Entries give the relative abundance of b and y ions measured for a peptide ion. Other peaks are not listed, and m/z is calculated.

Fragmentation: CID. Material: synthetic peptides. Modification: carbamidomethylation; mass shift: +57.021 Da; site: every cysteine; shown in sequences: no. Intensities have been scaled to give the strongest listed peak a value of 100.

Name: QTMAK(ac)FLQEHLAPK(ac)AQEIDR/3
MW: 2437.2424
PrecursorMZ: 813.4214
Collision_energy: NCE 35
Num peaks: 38
290.146 1 y2
361.154 1 b3
403.230 3 y3
431.728 1 b7++
432.191 6 b4
451.241 1 y7++
499.767 57 y8++
532.273 4 y4
535.285 7 y9++
602.297 2 b5
628.808 1 b10++
660.331 15 y5
685.350 5 b11++
720.869 16 b12++
724.878 4 y12++
731.368 14 y6
749.365 3 b6
769.395 5 b13++
788.908 11 y13++
845.450 38 y14++
854.448 2 b14++
862.449 3 b7
889.967 2 b15++
901.474 4 y7
918.984 80 y15++
953.996 2 b16++
990.508 1 b8
998.527 100 y8
1004.037 28 y16++
1039.555 23 y17++
1069.564 30 y9
1075.059 2 b18++
1105.075 37 y18++
1119.550 1 b9
1132.573 3 b19++
1155.599 4 y19++
1182.648 7 y10
1440.730 3 b12

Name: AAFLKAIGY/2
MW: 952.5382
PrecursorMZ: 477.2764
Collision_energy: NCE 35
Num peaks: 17
143.081 5 b2
182.081 13 y1
239.103 42 y2
290.150 18 b3
352.187 5 y3
403.234 15 b4
406.239 100 y7++
423.224 5 y4
441.758 3 y8++
531.329 3 b5
551.319 35 y5
602.366 6 b6
664.403 30 y6
715.450 60 b7
772.472 14 b8
811.471 47 y7
882.508 1 y8

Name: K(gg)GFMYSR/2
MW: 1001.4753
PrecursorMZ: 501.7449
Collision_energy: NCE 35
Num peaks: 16
175.119 21 y1
262.151 41 y2
278.631 6 y4++
300.167 26 b2
352.165 1 y5++
371.173 4 b5++
380.676 2 y6++
414.689 8 b6++
425.214 84 y3
447.235 49 b3
556.255 88 y4
578.276 37 b4
703.323 100 y5
741.339 29 b5
760.345 60 y6
828.371 12 b6

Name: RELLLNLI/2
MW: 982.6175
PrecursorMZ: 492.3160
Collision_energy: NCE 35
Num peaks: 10
245.186 5 y2
359.229 6 y3
370.227 7 b6++
399.235 1 b3
426.769 100 b7++
472.313 3 y4
512.319 8 b4
625.403 13 b5
739.446 28 b6
852.530 22 b7

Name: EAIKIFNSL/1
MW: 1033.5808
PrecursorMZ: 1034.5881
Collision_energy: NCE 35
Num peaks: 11
314.171 8 b3
442.266 25 b4
480.245 2 y4
555.350 100 b5
593.329 8 y5
702.419 72 b6
721.424 75 y6
816.461 57 b7
834.508 39 y7
903.493 54 b8
905.545 10 y8

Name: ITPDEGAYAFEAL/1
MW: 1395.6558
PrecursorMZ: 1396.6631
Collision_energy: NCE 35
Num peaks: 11
713.350 8 y6
784.388 2 y7
841.409 2 y8
847.383 11 b8
918.420 21 b9
970.452 2 y9
1065.489 30 b10
1182.531 100 y11
1194.531 49 b11
1265.568 71 b12
1283.579 3 y12

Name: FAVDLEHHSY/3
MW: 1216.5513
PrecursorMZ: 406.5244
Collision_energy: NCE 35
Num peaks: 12
182.081 1 y1
219.113 13 b2
269.113 3 y2
272.119 1 y4++
393.182 12 y6++
433.208 3 b4
450.696 7 y7++
475.230 2 b8++
500.230 100 y8++
518.746 3 b9++
535.749 49 y9++
543.231 2 y4

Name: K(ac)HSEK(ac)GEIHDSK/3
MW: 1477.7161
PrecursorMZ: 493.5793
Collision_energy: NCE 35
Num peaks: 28
147.113 2 y1
198.106 2 b3++
234.145 35 y2
243.619 2 y4++
300.161 5 y5++
308.172 18 b2
347.680 3 b5++
349.172 6 y3
364.682 2 y6++
376.190 2 b6++
393.193 3 y7++
395.204 2 b3
440.712 6 b7++
478.246 14 y8++
486.231 12 y4
524.246 5 b4
565.783 6 b9++
586.283 12 y10++
599.315 19 y5
623.297 100 b10++
654.813 25 y11++
666.813 9 b11++
694.352 5 b5
728.357 4 y6
751.373 3 b6
785.379 7 y7
880.416 8 b7
993.500 7 b8

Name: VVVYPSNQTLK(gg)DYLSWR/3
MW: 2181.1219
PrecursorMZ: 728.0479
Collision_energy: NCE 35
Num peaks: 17
298.213 6 b3
361.198 1 y2
362.692 2 y5++
448.230 3 y3
461.276 4 b4
541.275 2 y7++
561.314 2 y4
597.817 1 y8++
648.341 1 y9++
672.370 1 b11++
812.908 3 y12++
839.405 2 y6
861.434 49 y13++
867.957 1 b14++
942.966 17 y14++
992.500 100 y15++
1042.034 1 y16++

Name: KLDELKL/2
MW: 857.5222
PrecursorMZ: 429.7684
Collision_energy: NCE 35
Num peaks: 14
132.102 9 y1
242.186 19 b2
243.632 2 b4++
260.197 17 y2
300.174 2 b5++
357.213 17 b3
364.221 8 b6++
373.281 100 y3
486.256 28 b4
502.324 14 y4
599.340 75 b5
617.350 44 y5
727.435 42 b6
730.435 55 y6

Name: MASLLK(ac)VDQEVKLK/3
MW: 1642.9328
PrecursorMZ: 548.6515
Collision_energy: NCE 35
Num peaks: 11
203.085 6 b2
290.117 1 b3
372.734 2 y6++
430.248 1 y7++
479.782 2 y8++
564.835 6 y9++
621.377 16 y10++
677.919 9 y11++
721.435 100 y12++
744.461 1 y6
756.953 61 y13++

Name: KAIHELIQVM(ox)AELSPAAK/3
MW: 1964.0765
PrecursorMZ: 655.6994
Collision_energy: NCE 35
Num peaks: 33
218.150 2 y2
358.203 2 y7++
386.240 29 y4
393.721 1 y8++
403.250 5 b7++
450.282 10 b4
467.279 55 b8++
473.272 36 y5
516.814 100 b9++
579.325 23 b5
580.803 25 y11++
586.356 40 y6
590.331 91 b10++
625.850 53 b11++
637.345 52 y12++
690.371 45 b12++
692.409 13 b6
693.887 18 y13++
715.398 49 y7
746.913 47 b13++
758.408 13 y14++
786.436 79 y8
790.429 30 b14++
805.493 38 b7
826.937 13 y15++
874.474 11 b16++
883.479 4 y16++
909.993 28 b17++
918.998 14 y17++
933.471 85 y9
1032.539 33 y10
1160.598 8 y11
1179.655 2 b10

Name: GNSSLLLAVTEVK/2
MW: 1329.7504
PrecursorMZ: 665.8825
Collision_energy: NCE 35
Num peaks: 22
246.181 8 y2
259.104 2 b3
346.136 2 b4
375.224 27 y3
459.220 11 b5
476.271 72 y4
536.834 6 y10++
572.304 19 b6
575.340 56 y5
580.350 3 y11++
646.377 97 y6
685.388 18 b7
756.425 21 b8
759.461 100 y7
855.493 43 b9
872.545 89 y8
956.541 35 b10
985.629 28 y9
1072.661 17 y10
1085.584 7 b11
1159.693 10 y11
1184.652 25 b12